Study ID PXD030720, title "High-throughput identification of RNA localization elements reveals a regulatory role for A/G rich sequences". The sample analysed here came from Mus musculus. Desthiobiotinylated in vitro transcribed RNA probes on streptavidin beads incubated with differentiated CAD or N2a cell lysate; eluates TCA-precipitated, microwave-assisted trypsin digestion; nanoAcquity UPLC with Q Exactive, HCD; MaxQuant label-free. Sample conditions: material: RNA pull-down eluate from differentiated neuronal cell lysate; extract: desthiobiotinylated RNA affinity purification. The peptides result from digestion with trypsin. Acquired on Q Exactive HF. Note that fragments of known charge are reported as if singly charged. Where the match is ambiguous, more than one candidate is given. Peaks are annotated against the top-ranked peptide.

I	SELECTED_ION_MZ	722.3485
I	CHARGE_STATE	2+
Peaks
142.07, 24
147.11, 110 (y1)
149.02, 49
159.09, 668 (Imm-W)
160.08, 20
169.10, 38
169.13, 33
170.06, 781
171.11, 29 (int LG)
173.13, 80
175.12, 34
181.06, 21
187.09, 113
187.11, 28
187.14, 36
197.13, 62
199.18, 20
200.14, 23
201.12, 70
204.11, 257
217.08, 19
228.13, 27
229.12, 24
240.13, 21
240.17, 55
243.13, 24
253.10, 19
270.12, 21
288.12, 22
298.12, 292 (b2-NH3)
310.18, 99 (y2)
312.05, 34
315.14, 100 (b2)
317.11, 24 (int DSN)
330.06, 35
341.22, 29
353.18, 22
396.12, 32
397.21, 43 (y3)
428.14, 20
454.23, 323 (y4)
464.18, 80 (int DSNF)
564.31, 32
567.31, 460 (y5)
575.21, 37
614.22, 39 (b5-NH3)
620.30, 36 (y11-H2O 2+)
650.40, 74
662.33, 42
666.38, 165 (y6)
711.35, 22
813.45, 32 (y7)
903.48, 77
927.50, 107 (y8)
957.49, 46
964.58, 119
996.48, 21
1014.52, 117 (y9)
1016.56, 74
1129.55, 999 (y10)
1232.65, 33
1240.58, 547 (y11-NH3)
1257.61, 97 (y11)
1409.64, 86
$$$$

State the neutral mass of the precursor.
First m/z − 1.00728, then × 2: 1442.682 Da.

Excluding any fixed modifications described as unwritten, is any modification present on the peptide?
Nope.

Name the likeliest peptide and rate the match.
WQDSNFVLGSYK, probability 99%

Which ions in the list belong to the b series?
b2.

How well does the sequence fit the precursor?
Calculated m/z: 722.3488; error: -0.4 ppm.

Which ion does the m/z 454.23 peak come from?
The ion at m/z 454.23 is y4, corresponding to the last 4 residues (GSYK), charge 1+.